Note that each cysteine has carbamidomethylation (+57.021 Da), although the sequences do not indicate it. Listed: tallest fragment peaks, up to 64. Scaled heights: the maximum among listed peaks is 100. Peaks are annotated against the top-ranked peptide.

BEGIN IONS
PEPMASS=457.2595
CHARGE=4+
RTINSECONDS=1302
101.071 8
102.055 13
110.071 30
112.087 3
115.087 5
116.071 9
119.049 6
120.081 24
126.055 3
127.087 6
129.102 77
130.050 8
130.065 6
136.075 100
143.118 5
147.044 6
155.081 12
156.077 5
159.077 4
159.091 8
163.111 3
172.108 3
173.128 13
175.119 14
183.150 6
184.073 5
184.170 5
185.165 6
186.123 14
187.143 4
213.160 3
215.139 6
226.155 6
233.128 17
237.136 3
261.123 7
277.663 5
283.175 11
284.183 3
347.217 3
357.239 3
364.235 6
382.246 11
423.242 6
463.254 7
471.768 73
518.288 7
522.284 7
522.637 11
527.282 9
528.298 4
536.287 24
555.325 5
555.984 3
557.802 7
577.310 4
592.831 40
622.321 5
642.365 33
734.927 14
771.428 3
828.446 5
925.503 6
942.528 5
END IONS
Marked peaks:
imm. E: 102.055
imm. R-NH3: 112.087
PG-CO internal: 127.087
imm. Y: 136.075
PG internal: 155.081
y1: 175.119
VI-CO internal: 185.165
GK internal: 186.123
VI internal: 213.160
a2: 233.128
b2: 261.123
PGK internal: 283.175
PGKV internal: 382.246
y7++: 423.242
y8-NH3++: 463.254
y8++: 471.768
b14+++: 518.288
y14+++: 522.637
y9-H2O++: 527.282
y9++: 536.287
y10++: 592.831
b6: 642.365
y13++: 734.927
y6-NH3: 771.428
y7-NH3: 828.446
y8-NH3: 925.503
y8: 942.528
Putative peptide: YPPGKVIEPGCVRVVR (confidence 99%)
Elemental formula: C82H136N24O21S
Error: +3.1 ppm
Cleavages seen: 8 of 15
From protein: DnaJ homolog subfamily A member 2 (DNAJA2, O60884)
Position in protein: 298-313
Protein's organism: Homo sapiens
Precursor neutral mass: 1825.009 Da

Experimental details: The sample was taken from Homo sapiens. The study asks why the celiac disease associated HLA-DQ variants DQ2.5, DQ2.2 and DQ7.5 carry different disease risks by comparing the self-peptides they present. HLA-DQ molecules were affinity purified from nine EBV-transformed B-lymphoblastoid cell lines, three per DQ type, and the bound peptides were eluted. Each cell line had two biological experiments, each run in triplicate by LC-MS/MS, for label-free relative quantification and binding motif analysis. Sample conditions: strain: EBV-transformed B-lymphoblastoid cell line; material: cells; medium: RPMI with 10% fetal calf serum; extract: HLA-DQ bound peptides, anti-DQ affinity purification and acid elution; method: nano-LC C18, Q Exactive data-dependent acquisition, positive mode. Frag. method: HCD.